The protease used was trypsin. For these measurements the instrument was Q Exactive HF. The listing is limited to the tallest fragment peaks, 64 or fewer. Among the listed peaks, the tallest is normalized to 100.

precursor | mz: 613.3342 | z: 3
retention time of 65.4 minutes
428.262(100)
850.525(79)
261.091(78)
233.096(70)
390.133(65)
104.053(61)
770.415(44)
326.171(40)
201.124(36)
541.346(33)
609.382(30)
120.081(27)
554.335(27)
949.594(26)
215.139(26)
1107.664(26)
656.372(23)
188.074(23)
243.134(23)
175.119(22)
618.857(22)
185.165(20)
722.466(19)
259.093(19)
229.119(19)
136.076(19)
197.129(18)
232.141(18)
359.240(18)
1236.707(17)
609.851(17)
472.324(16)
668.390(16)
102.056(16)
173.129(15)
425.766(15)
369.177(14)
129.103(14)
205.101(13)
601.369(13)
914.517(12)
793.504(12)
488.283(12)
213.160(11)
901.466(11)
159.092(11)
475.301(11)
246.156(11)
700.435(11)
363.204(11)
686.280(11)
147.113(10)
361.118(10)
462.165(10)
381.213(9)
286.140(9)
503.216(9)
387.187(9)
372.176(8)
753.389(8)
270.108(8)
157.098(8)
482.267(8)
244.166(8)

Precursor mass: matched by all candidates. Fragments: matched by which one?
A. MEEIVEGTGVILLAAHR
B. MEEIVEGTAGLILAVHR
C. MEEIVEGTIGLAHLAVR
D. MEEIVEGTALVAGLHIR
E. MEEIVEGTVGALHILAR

Answer: E
Matched b and y ions per candidate: 12 for A, 11 for B, 11 for C, 11 for D and 19 for E.

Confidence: 0.99
Annotation:
imm(E): 102.056
imm(M): 104.053
int VG-CO: 129.103
int VG: 157.098
int TV-CO: 173.129
y1: 175.119
int IV-CO: 185.165
int TV: 201.124
int IV: 213.160
int EI-CO: 215.139
int VE: 229.119
a2: 233.096
int EI: 243.134
y2: 246.156
int EE: 259.093
b2: 261.091
int VEG: 286.140
y3: 359.240
int EEI: 372.176
int VEGT: 387.187
b3: 390.133
y8^2: 425.766
y4: 472.324
y9^2: 475.301
b4: 503.216
y11^2: 554.335
y5: 609.382
y12-H2O^2: 609.851
y12^2: 618.857
y13^2: 668.390
y6: 722.466
y7: 793.504
y8: 850.525
y9: 949.594
y11: 1107.664
y12: 1236.707